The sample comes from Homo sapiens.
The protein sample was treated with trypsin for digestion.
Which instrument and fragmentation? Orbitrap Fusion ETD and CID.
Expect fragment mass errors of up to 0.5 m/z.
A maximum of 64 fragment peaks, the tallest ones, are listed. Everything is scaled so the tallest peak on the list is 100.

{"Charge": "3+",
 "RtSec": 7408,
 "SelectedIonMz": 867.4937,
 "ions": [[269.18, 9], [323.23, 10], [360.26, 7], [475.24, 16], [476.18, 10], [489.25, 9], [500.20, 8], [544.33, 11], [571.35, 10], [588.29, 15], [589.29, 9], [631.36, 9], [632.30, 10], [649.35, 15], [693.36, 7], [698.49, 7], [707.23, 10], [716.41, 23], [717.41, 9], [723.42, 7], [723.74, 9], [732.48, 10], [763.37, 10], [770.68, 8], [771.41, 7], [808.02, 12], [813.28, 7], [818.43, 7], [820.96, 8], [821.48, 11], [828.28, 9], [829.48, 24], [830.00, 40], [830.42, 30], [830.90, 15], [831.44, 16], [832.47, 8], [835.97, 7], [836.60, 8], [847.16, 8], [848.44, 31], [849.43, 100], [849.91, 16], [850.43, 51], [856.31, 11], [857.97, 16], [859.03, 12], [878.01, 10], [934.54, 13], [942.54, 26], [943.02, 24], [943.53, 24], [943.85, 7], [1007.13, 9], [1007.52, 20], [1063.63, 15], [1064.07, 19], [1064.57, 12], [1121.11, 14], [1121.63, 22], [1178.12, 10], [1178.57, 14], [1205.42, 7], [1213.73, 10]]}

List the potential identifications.
NK[+304.2054]ILTATVDNANVLLQIDNAR 99%

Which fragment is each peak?
b13^2: 830.00
y8: 942.54
y7: 829.48
b15^2: 943.02
y6: 716.41
b18^2: 1121.63
y4: 475.24
y5: 588.29
b17^2: 1063.63
b20^2: 1213.73
b19^2: 1178.12
y6 isotope: 717.41
b11^2: 723.74
b16^2: 1007.13
b13-18^2: 820.96
b12-18^2: 771.41
y6-18: 698.49
y3: 360.26

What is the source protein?
Keratin, type I cytoskeletal 14 (KRT14, P02533), residues 174 to 194.

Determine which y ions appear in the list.
y3, y4, y5, y6, y7 and y8.

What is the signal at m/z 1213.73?
That's b20^2 at m/z 1213.73, in other words the first 20 residues (NKILTATVDNANVLLQIDNA), charge 2+.

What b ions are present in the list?
b11, b13, b15, b16, b17, b18, b19 and b20.